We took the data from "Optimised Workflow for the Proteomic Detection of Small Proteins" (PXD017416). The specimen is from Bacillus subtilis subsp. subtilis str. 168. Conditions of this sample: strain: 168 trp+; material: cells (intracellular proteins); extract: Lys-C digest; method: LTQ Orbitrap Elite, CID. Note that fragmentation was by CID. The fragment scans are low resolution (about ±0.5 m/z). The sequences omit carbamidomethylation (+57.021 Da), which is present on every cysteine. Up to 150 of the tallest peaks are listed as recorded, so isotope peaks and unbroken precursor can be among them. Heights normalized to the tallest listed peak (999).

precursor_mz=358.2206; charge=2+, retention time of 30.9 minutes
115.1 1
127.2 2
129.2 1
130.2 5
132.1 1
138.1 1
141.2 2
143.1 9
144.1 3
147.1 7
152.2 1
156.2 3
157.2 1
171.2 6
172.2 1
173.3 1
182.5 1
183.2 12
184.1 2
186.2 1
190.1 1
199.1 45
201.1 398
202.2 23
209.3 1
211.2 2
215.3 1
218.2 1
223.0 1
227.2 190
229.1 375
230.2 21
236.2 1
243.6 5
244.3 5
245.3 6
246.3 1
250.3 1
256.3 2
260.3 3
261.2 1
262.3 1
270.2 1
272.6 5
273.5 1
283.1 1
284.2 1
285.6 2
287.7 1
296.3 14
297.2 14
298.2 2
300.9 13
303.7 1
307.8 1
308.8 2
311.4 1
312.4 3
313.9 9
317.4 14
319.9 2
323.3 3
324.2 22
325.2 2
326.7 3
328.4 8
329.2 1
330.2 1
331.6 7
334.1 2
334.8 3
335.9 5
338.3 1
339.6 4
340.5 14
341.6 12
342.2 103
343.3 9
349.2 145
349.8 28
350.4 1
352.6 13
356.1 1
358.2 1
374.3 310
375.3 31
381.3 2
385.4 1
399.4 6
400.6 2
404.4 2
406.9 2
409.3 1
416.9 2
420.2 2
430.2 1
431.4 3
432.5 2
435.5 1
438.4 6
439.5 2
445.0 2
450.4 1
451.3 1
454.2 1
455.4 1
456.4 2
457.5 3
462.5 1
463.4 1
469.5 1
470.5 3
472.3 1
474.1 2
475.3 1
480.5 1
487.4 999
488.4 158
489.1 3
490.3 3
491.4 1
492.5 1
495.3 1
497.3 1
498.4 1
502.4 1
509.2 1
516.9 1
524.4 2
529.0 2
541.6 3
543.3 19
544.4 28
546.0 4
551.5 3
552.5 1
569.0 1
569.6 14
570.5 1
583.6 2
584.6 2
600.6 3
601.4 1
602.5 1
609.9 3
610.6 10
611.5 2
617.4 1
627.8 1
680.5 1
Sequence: DLLGGLK (weak); DLIGGIK (weak)
I/L variants: identical fragment masses.
Neutral mass: 714.427 Da
Peak annotations under the best match: 487.4: y_5, 201.1: a_2, 229.1: b_2, 374.3: y_4, 488.4: y_5 isotope, 349.2: prec-H2O^2+, 342.2: b_3, 375.3: y_4 isotope, 324.2: b_3-H2O